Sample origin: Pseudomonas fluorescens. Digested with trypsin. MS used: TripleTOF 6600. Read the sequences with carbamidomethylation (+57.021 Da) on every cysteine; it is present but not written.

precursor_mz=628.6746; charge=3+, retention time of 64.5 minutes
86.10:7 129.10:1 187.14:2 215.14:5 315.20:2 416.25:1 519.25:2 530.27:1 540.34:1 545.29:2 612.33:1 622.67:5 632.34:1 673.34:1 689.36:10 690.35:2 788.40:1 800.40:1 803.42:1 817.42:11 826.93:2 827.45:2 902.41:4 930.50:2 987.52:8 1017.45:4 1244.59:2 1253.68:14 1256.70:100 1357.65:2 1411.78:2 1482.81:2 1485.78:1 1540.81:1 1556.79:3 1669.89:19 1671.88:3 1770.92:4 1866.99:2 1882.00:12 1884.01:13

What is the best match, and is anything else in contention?
LTIAKLNIDDNQETPAK
How sure: 0.99

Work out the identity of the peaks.
y(15): 1669.89
p: 1884.01
imm L/I: 86.10
b(2): 215.14
p-H2O(3+): 622.67
y(16): 1770.92
y(9): 1017.45
y(8): 902.41
y(14): 1556.79
a(2): 187.14
y(11): 1244.59
y(5): 545.29
y(3): 315.20
y(12): 1357.65
y(15)-NH3(2+): 826.93
y(1)-H2O: 129.10
y(6): 673.34
y(4): 416.25
y(13): 1485.78
Probably mixed in: LGVGIQGLASGER (2+, m/z 628.85): y(5) 519.25, y(6) 632.34, y(7) 689.36, y(8) 817.42, y(9) 930.50, y(10) 987.52